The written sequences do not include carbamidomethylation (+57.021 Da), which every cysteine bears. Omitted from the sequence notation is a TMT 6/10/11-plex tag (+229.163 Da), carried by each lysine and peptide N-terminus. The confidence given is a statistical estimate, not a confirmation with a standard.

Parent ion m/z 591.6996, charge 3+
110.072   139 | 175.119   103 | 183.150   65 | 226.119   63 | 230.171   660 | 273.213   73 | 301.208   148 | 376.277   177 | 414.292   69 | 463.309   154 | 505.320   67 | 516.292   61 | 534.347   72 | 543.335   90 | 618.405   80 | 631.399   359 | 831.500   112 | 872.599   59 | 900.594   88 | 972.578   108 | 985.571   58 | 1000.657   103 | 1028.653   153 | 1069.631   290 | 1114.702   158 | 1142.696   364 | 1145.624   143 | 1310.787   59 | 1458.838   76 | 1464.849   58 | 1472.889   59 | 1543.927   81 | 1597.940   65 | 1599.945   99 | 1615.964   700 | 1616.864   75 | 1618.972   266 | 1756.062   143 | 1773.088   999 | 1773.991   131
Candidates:
#1 ALEKQNPASK (confidence 99%)
Modifications: only the fixed ones
Molecular formula: C70[13C]12H140N17[15N]3O22
Calculated mass: 1772.0765 Da
Error: +0.3 ppm
Share of listed intensity explained: 56%
Bond coverage: 9 of 9
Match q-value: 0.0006
Organism: Homo sapiens
Order not fixed by the main ion series: none
Fragment annotation:
376.277 y1
463.309 y2
534.347 y3
631.399 y4
1472.889 y9
301.208 b1
414.292 b2
543.335 b3
900.594 b4
1028.653 b5
1142.696 b6
1310.787 b8
273.213 a1
872.599 a4
1000.657 a5
1114.702 a6
1773.088 precursor
230.171 cleaved tag

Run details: This one is from Homo sapiens. Sample conditions: strain: iPSC line with NKX2-1 GFP and SFTPC tdTomato reporters; material: iPSC-derived alveolar epithelial type 2 cells; genotype: doxycycline-inducible KRAS G12D in AAVS1; extract: whole proteome; tmt mix: doxycycline vs vehicle. Peptides were generated by digestion with trypsin. Measurements were performed with Q Exactive HF-X as the instrument. Peaks come from MaxQuant's processed lists, in which most multiply charged fragments are given as 1+.